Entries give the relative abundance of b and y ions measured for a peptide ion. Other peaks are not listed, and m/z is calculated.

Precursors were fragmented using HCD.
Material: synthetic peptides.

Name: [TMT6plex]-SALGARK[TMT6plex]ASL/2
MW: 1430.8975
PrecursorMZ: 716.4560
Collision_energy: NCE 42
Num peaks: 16
317.2022 74 b1
388.2393 100 b2
393.2452 9 b6²⁺
466.2979 16 y7²⁺
501.3234 66 b3
558.3448 41 b4
571.8741 23 b7²⁺
607.3927 24 b8²⁺
629.3820 63 b5
647.4290 46 y4
650.9087 64 b9²⁺
785.4831 36 b6
803.5300 10 y5
931.5886 32 y7
1044.6727 29 y8
1115.7098 33 y9

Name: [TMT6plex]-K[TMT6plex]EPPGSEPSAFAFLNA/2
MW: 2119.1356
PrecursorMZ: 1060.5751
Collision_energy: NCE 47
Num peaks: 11
204.0979 13 y2
587.4281 95 b1
640.8661 45 b8²⁺
684.3822 39 b9²⁺
716.4707 100 b2
719.9008 6 b10²⁺
813.5234 11 b3
967.5977 7 b5
1054.6298 9 b6
1183.6724 17 b7
1367.7571 1 b9

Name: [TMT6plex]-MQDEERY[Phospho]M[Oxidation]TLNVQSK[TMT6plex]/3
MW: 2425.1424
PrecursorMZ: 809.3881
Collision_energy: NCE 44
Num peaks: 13
361.2107 46 b1
376.2757 68 y1
463.3078 67 y2
489.2693 27 b2
509.7449 18 b6²⁺
591.3663 44 y3
604.2962 100 b3
631.2597 4 b7²⁺
690.4348 18 y4
733.3388 33 b4
804.4777 18 y5
862.3814 29 b5
917.5618 23 y6

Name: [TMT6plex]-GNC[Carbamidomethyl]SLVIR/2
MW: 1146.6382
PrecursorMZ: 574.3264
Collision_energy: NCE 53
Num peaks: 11
175.1190 100 y1
287.1917 22 b1
288.2030 12 y2
387.2714 6 y3
401.2346 33 b2
500.3555 3 y4
561.2653 31 b3
587.3875 3 y5
648.2973 41 b4
761.3813 9 b5
861.4611 1 y7

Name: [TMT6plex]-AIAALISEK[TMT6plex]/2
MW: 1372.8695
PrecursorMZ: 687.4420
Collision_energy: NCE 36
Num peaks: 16
301.2073 90 b1
376.2757 49 y1
414.2914 74 b2
485.3285 68 b3
505.3183 21 y2
556.3656 84 b4
592.3503 84 y3
669.4497 100 b5
705.4344 61 y4
782.5338 49 b6
818.5185 42 y5
869.5658 15 b7
889.5556 42 y6
960.5927 56 y7
998.6083 8 b8
1073.6768 32 y8

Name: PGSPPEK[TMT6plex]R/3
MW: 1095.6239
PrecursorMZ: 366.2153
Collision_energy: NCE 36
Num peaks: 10
155.0815 63 b2
175.1190 79 y1
242.1135 15 b3
266.6920 72 y2²⁺
379.7397 36 y4²⁺
428.2661 100 y5²⁺
471.7821 50 y6²⁺
500.2929 99 y7²⁺
532.3768 17 y2
758.4722 46 y4

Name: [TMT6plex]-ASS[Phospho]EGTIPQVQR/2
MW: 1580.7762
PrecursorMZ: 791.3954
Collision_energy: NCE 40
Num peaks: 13
175.1190 100 y1
301.2073 87 b1
303.1775 17 y2
388.2393 34 b2
402.2459 17 y3
514.2802 2 y9²⁺
530.3045 4 y4
627.3573 78 y5
740.4413 13 y6
741.3018 3 b5
841.4890 5 y7
898.5105 32 y8
1027.5531 8 y9

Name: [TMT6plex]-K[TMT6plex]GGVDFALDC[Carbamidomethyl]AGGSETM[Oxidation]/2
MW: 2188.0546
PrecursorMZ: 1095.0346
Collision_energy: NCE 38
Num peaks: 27
166.0532 40 y1
267.1009 63 y2
396.1435 4 y3
483.1755 2 y4
587.4281 33 b1
597.2184 3 y6
623.8817 26 b8²⁺
644.4496 7 b2
668.2556 2 y7
681.3951 100 b9²⁺
701.4710 11 b3
761.4104 26 b10²⁺
796.9290 11 b11²⁺
800.5394 12 b4
825.4397 13 b12²⁺
853.9504 10 b13²⁺
897.4664 4 b14²⁺
915.5664 68 b5
961.9877 3 b15²⁺
1012.5116 1 b16²⁺
1062.6348 19 b6
1133.6719 25 b7
1246.7560 10 b8
1361.7830 23 b9
1521.8136 2 b10
1592.8507 1 b11
1649.8722 1 b12

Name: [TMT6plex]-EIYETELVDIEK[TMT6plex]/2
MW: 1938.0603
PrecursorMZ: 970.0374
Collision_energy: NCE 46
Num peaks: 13
359.2128 100 b1
376.2757 23 y1
472.2969 39 b2
473.2946 5 y6²⁺
505.3183 10 y2
618.4024 9 y3
635.3602 16 b3
733.4293 3 y4
764.4028 20 b4
832.4977 2 y5
865.4504 9 b5
994.4930 9 b6
1107.5771 1 b7